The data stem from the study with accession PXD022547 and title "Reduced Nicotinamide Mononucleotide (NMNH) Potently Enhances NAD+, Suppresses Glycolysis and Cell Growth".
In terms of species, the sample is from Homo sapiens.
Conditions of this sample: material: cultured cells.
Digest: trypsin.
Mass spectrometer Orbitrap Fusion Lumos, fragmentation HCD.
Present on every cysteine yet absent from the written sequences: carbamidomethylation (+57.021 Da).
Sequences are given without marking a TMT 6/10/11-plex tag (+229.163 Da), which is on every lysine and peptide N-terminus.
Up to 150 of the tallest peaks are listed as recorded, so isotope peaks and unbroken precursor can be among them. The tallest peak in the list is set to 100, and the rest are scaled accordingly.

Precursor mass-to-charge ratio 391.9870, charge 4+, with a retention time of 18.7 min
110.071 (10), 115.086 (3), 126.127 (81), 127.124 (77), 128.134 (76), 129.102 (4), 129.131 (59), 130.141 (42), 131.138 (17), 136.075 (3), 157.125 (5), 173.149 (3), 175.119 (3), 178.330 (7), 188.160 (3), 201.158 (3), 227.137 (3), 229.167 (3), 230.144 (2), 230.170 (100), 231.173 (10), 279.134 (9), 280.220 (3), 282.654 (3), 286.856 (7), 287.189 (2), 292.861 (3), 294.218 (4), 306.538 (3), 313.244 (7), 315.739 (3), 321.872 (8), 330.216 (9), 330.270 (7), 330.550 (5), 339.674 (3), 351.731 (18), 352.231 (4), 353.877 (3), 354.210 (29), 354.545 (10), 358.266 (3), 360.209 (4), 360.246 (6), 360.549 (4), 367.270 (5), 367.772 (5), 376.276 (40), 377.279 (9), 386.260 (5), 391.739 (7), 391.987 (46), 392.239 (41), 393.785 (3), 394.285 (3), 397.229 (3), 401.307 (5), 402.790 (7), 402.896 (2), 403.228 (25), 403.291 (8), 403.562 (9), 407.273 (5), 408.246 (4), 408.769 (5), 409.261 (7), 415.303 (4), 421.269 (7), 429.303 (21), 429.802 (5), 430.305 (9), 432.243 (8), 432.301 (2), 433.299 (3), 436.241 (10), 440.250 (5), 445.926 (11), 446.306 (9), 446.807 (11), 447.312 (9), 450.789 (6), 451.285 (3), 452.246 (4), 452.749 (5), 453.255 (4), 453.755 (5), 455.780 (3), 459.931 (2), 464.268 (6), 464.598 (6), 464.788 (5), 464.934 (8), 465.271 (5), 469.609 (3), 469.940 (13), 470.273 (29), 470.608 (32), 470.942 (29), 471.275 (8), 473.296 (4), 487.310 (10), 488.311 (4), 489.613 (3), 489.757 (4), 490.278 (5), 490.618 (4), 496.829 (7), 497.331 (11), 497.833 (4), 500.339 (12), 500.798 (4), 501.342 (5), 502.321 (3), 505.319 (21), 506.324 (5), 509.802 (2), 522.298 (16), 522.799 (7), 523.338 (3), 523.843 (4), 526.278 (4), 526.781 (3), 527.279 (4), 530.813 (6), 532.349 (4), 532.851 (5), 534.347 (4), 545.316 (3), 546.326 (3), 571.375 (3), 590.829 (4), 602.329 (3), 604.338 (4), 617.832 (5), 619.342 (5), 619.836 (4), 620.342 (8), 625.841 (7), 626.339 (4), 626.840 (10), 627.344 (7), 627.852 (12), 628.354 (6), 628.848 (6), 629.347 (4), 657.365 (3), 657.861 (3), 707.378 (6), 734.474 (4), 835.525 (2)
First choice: KDRSDEK
Confidence in the match: near certain
Not ruled out: none
PTMs: only the fixed ones; Chemical formula: C58[13C]12H120N15[15N]3O21; Monoisotopic mass: 1563.9189 Da; Mass error: -0.0 ppm; Matched intensity: 53%; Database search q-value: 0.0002; Protein match: RNA-binding protein with serine-rich domain 1 (RNPS1, Q15287); Position in protein: 32-38; Protein's organism: Homo sapiens; Order not shown by the fragments: none
What each peak is: 126.127 = tag reporter | 127.124 = tag reporter | 128.134 = tag reporter | 129.131 = tag reporter | 130.141 = tag reporter | 131.138 = tag reporter | 230.170 = tag ion | 231.173 = tag ion M+1 | 286.856 = b3+++ | 287.189 = b3+++ M+1 | 294.218 = b1++ | 351.731 = b2++ | 352.231 = b2++ M+1 | 354.210 = b5+++ | 354.545 = b5+++ M+1 | 358.266 = y1-H2O+ | 376.276 = y1+ | 377.279 = y1+ M+1 | 391.987 = precursor++++ | 392.239 = precursor++++ M+1 | 397.229 = b6+++ | 421.269 = b3-NH3++ | 432.243 = y5++ | 464.788 = b4-NH3++ | 473.296 = b4++ | 487.310 = y2-H2O+ | 488.311 = y2-H2O+ M+1 | 489.757 = y6++ | 505.319 = y2+ | 506.324 = y2+ M+1 | 522.298 = b5-NH3++ | 522.799 = b5-NH3++ M+1 | 530.813 = b5++ | 602.329 = y3-H2O+ | 620.342 = y3+ | 707.378 = y4+